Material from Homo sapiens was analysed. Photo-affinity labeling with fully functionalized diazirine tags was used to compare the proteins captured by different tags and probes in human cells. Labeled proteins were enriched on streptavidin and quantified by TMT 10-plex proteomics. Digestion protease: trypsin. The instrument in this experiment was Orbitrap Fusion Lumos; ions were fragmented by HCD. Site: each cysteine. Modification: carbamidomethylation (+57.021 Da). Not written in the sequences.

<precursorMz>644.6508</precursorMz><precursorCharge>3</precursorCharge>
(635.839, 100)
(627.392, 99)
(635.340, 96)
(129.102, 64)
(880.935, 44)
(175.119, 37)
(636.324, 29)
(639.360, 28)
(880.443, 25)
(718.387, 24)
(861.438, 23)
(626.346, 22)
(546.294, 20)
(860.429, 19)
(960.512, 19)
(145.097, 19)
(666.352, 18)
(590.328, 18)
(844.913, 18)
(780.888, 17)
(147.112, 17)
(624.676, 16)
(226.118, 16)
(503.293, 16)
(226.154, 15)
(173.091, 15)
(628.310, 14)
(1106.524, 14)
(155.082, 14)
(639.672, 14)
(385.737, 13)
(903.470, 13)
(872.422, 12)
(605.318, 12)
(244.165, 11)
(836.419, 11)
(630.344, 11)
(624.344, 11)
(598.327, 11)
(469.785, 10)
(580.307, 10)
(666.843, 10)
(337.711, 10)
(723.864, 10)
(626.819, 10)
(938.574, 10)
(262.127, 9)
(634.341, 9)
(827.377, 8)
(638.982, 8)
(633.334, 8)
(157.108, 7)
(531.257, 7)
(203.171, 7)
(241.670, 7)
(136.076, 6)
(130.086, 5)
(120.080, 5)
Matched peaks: 175.119 [y(1)], 503.293 [y(5)], 590.328 [y(6)], 718.387 [y(7)], 1106.524 [y(11)], 666.352 [y(13)(2+)], 780.888 [y(15)(2+)], 844.913 [y(16)(2+)], 880.443 [y(17)(2+)], 173.091 [b(2)], 157.108 [y(1)-18], 155.082 [b(2)-18], 226.118 [b(3)-18], 145.097 [a(2)], 638.982 [prec-17(3+)]
Call: ATAQDNPKSATEQSGTGIR - secure
Theoretical neutral mass: 1930.9344 Da
Intensity explained: 23%
Bonds covered: 9 of 18
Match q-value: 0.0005
Protein's organism: Homo sapiens
Neutral mass: 1930.931 Da
Stretches of unproven order: A1-T2, D5-N6, P7-K8, S9-E12, G15-I18